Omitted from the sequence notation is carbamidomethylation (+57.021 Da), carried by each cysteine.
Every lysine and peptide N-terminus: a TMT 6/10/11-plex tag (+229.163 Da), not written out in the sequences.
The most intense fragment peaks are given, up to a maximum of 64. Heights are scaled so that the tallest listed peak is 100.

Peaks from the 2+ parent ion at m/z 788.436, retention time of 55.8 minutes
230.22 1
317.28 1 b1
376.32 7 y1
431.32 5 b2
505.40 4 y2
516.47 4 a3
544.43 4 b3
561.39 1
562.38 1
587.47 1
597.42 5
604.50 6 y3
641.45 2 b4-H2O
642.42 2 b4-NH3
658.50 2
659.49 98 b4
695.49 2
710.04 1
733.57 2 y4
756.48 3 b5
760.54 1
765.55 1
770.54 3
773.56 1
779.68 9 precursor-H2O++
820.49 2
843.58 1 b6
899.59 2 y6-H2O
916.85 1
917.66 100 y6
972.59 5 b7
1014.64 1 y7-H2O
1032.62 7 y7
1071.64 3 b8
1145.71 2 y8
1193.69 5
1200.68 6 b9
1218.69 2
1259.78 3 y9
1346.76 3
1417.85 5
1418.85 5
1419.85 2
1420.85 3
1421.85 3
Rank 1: SNLDPSEVEK [high]
Modifications: only the fixed ones
Chemical formula: C62[13C]8H116N14[15N]2O24
Theoretical neutral mass: 1574.8557 Da
Explained intensity: 84%
Cleavages seen: 9 of 9
Protein's organism: Homo sapiens
Cleavage: one end was not made by the enzyme

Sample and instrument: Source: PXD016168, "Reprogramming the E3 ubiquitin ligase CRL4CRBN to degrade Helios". Sample origin: Homo sapiens. Sample details: run type: fraction series; strain: Jurkat; material: cells; health: T-cell acute lymphoblastic leukemia cell line; time: 4 hours; tmt channels: vehicle (DMSO) x3, ALV1 1 µM, ALV2 1 µM; fraction: 20. Digested with trypsin. The spectra come from Orbitrap Fusion Lumos, and fragmentation was by CID. MS2 resolution: low (0.5 m/z tolerance).